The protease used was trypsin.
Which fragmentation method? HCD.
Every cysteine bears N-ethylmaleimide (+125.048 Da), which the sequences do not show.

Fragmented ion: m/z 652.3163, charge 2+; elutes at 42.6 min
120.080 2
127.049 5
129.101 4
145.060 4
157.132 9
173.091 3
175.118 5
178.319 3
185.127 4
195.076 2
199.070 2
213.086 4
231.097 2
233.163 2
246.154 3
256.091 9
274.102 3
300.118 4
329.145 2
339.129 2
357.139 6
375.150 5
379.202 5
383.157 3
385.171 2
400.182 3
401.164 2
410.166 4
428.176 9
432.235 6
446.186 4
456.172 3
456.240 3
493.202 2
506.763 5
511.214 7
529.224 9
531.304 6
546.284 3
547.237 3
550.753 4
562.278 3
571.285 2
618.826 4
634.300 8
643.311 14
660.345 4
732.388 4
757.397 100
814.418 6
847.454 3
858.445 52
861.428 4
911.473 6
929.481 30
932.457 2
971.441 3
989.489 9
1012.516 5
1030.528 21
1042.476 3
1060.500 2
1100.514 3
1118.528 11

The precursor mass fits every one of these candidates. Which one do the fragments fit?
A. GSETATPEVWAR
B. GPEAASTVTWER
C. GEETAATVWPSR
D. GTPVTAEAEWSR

Choice A (GSETATPEVWAR). How many b and y ions does each candidate match? 15 for A, 1 for B, 2 for C and 3 for D.

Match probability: 99%
Fragment matches:
127.05,b2-18
145.06,b2
173.09,int TA
175.12,y1
213.09,int ET-18
231.10,int ET
246.15,y2
256.09,b3-18
274.10,b3
357.14,b4-18
375.15,b4
379.20,y6^2
428.18,b5-18
432.24,y3
446.19,b5
456.24,y8-18^2
506.76,y9-18^2
529.22,b6-18
531.30,y4
547.24,b6
571.29,y10-18^2
643.31,p-18^2
660.35,y5
757.40,y6
858.45,y7
911.47,y8-18
929.48,y8
1012.52,y9-18
1030.53,y9